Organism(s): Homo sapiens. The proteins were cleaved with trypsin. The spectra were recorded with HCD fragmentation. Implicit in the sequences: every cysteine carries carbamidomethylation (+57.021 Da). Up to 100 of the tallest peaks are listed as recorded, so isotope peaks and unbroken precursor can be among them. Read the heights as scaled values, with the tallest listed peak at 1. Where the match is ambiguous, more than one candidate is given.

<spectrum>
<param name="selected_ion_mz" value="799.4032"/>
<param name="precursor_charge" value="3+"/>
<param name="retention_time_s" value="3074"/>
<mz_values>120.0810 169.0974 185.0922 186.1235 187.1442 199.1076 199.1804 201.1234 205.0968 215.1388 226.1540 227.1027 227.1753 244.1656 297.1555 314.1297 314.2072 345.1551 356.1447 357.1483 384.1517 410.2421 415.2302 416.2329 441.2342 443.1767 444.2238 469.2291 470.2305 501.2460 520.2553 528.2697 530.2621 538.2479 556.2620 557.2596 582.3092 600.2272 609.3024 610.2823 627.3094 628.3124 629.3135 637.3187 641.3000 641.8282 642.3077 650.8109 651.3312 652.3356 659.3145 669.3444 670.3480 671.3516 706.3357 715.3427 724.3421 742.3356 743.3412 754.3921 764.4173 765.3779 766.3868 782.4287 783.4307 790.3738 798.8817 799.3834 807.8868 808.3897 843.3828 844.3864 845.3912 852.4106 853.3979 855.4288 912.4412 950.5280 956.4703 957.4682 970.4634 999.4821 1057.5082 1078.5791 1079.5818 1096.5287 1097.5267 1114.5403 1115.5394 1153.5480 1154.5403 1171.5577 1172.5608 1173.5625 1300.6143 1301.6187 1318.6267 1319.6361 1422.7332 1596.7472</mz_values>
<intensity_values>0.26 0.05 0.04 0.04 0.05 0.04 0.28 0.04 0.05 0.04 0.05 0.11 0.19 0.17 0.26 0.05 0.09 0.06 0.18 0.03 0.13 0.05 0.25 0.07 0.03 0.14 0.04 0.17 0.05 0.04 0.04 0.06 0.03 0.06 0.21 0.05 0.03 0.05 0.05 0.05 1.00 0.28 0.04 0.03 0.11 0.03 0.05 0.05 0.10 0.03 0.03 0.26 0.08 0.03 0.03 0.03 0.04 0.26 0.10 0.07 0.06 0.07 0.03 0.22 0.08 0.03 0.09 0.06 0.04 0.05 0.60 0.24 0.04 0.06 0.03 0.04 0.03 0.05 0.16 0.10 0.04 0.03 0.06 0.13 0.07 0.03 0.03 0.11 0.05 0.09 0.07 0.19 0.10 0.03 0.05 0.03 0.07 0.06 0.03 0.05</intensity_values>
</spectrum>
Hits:
1. LISPEELPAQFGGTLTDPDGNPK | 99%
Modifications: none | Calculated monoisotopic mass: 2395.1907 Da | Bonds covered: 16 of 22 | From protein: SEC14-like protein 3 (SEC14L3, Q9UDX4) | Location: 231-253 | Neutral mass: 2395.188 Da | Order not shown by the fragments: P4-E6, P8-A9, G20-N21, P22-K23
Matched peaks: 120.0810 immonium F, 169.0974 int(PA), 185.0922 int(SP), 187.1442 int(TL-CO), 199.1076 int(PE-CO), 199.1804 a2, 201.1234 int(IS), 205.0968 int(FG), 215.1388 int(TL), 226.1540 y2-H2O, 227.1027 int(PE), 227.1753 b2, 244.1656 y2, 297.1555 int(PAQ), 314.2072 b3, 356.1447 int(PEE), 357.1483 int(PEE) iso1, 384.1517 int(PDGN), 410.2421 int(LPAQ), 415.2302 y4, 416.2329 y4 iso1, 443.1767 int(SPEE), 444.2238 int(PAQF), 469.2291 int(PEEL), 470.2305 int(PEEL) iso1, 501.2460 int(PAQFG), 520.2553 y10-H2O(2+), 530.2621 y5, 609.3024 y6-H2O, 610.2823 y6-NH3, 627.3094 y6, 628.3124 y6 iso1, 629.3135 y6 iso2, 637.3187 int(PEELPA), 650.8109 y13-H2O(2+), 651.3312 b6-H2O, 652.3356 b6-H2O iso1, 669.3444 b6, 670.3480 b6 iso1, 671.3516 b6 iso2, 742.3356 y7, 743.3412 y7 iso1, 764.4173 b7-H2O, 782.4287 b7, 783.4307 b7 iso1, 807.8868 y16(2+), 808.3897 y16(2+) iso1, 843.3828 y8, 844.3864 y8 iso1, 845.3912 y8 iso2, 855.4288 y17-H2O(2+), 950.5280 b9, 956.4703 y9, 957.4682 y9 iso1, 1057.5082 y10, 1078.5791 b10, 1079.5818 b10 iso1, 1096.5287 y11-H2O, 1097.5267 y11-H2O iso1, 1114.5403 y11, 1115.5394 y11 iso1, 1153.5480 y12-H2O, 1171.5577 y12, 1172.5608 y12 iso1, 1173.5625 y12 iso2, 1300.6143 y13-H2O, 1301.6187 y13-H2O iso1, 1318.6267 y13, 1319.6361 y13 iso1, 1422.7332 b14-H2O